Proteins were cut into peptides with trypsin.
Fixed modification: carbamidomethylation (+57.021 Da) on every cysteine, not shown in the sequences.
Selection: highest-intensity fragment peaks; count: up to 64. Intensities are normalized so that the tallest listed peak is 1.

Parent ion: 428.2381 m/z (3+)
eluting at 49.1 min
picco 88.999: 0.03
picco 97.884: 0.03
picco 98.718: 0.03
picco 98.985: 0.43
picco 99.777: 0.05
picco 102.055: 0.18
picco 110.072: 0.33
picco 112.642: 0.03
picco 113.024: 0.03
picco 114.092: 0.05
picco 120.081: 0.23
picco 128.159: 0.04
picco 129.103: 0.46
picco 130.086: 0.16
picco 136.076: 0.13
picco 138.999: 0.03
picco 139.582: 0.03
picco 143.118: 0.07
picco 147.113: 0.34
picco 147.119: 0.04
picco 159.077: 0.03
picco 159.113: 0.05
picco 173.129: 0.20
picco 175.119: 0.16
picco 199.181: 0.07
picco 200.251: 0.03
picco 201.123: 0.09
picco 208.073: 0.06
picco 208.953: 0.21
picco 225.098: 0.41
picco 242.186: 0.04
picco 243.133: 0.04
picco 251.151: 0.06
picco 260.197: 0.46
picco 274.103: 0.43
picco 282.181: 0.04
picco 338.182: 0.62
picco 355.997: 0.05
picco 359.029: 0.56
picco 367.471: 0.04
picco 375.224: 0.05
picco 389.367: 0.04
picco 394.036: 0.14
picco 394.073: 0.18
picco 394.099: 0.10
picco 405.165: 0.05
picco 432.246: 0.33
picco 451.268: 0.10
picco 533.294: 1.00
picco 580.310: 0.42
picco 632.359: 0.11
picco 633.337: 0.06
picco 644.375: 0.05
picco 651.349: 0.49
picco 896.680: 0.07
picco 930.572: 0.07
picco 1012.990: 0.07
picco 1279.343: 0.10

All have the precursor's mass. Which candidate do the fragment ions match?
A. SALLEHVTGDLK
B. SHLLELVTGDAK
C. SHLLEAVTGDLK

Answer: C
Matches (b and y ions) = 8 for A, 5 for B and 11 for C.

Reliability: confident, 99%
Peak assignments: 147.113 -> y1, 260.197 -> y2, 375.224 -> y3, 432.246 -> y4, 533.294 -> y5, 632.359 -> y6, 225.098 -> b2, 338.182 -> b3, 451.268 -> b4, 580.310 -> b5, 651.349 -> b6, 129.103 -> y1-H2O, 130.086 -> y1-NH3, 242.186 -> y2-H2O, 633.337 -> b6-H2O, 159.077 -> internal TG, 173.129 -> internal VT-CO, 201.123 -> internal VT, 243.133 -> internal LE, 251.151 -> internal HL, 274.103 -> internal TGD, 102.055 -> Imm-E, 110.072 -> Imm-H